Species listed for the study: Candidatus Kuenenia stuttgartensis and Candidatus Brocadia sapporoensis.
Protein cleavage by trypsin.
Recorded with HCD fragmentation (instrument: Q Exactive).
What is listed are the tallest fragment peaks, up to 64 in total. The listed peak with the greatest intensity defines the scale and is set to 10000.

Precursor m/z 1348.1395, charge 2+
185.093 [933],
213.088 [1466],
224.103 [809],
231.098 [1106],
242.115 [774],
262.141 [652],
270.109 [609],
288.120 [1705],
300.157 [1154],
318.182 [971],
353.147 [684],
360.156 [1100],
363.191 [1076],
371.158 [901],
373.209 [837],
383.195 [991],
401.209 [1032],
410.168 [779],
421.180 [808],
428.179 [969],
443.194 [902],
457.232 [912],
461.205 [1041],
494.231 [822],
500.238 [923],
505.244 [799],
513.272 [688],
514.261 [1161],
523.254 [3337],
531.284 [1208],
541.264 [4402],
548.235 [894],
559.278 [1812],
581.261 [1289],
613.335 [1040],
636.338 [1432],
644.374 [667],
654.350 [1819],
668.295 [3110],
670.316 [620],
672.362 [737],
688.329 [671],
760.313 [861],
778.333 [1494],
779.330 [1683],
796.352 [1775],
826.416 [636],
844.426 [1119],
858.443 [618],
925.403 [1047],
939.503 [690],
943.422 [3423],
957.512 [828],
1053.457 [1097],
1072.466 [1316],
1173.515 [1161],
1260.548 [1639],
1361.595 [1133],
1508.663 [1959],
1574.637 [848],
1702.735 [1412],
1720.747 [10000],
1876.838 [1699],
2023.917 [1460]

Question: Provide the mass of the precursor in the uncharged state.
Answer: 2694.264 Da, which is the difference m/z − 1.00728 multiplied by 2.

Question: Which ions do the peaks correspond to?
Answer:
262.141,y2 +DK
363.191,y3 +T
494.231,y4 +M
581.261,y5 +S
668.295,y6 +S
796.352,y7 +Q
943.422,y8 +F
1072.466,y9 +E
1173.515,y10 +T
1260.548,y11 +S
1361.595,y12 +T
1508.663,y13 +F
1720.747,y15 +PD
1876.838,y17 +GV
2023.917,y18 +F
559.278,b6
672.362,b7 +I
779.330,y7-NH3
1702.735,y15-H2O
242.115,b3-H2O
371.158,b4-H2O
428.179,b5-H2O
541.264,b6-H2O
654.350,b7-H2O
858.443,b9-H2O
957.512,b10-H2O
185.093,internal-PD-CO
213.088,internal-PD
231.098,internal-TE
270.109,internal-TEG-H2O
288.120,internal-TEG
300.157,internal-EGL
318.182,internal-IFG
360.156,internal-PDF
461.205,internal-PDFT
548.235,internal-PDFTS

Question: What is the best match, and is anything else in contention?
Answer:
1. GTTEGLIFGVPDFTSTEFQSSMTDK (prob. 0.90)

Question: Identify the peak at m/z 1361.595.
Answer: Assignment for m/z 1361.595: y12, i.e. the last 12 residues (TSTEFQSSMTDK), charge 1+.